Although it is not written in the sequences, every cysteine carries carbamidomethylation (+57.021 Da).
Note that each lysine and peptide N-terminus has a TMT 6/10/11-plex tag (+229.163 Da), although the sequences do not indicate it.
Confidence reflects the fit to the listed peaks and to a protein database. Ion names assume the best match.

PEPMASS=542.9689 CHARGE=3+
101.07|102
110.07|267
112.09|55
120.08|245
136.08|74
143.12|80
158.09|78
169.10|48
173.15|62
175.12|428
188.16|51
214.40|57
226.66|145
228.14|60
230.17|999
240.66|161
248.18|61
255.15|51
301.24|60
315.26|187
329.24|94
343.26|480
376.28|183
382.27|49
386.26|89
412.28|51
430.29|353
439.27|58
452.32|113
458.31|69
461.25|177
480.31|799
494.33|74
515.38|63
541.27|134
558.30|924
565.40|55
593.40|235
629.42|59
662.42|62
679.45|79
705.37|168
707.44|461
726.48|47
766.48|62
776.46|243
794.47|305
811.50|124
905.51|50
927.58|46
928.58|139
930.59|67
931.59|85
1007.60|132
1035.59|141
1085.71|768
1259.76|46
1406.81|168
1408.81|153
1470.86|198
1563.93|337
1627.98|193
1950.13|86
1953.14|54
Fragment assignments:
175.12: y1
461.25: y4
558.30: y5
705.37: y6
343.26: b1
480.31: b2
240.66: b2++
593.40: b3
707.44: b4
794.47: b5
158.09: y1-NH3
541.27: y5-NH3
776.46: b5-H2O
905.51: b6-NH3
315.26: a1
452.32: a2
565.40: a3
679.45: a4
766.48: a5
228.14: int. LN
101.07: Imm-Q
110.07: Imm-H
112.09: Imm-R-NH3
120.08: Imm-F
230.17: tag ion
Best hit: IHLNSQFPGTQR (high, 99%)
Theoretical neutral mass: 1625.8841 Da
Precursor error: +0.5 ppm
Protein match: Selenocysteine lyase (SCLY, Q96I15)
Position in protein: 343-354
Species: Homo sapiens

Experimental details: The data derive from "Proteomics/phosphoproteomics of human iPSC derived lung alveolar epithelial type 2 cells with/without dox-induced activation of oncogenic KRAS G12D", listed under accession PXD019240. The sample analysed here came from Homo sapiens. Conditions of this sample: strain: iPSC line with NKX2-1 GFP and SFTPC tdTomato reporters; material: iPSC-derived alveolar epithelial type 2 cells; genotype: doxycycline-inducible KRAS G12D in AAVS1; extract: whole proteome; tmt mix: doxycycline vs vehicle. Digestion was done with trypsin. Mass spectrometer used: Q Exactive HF-X. Charge deconvolution was applied to those fragments whose charge was readable.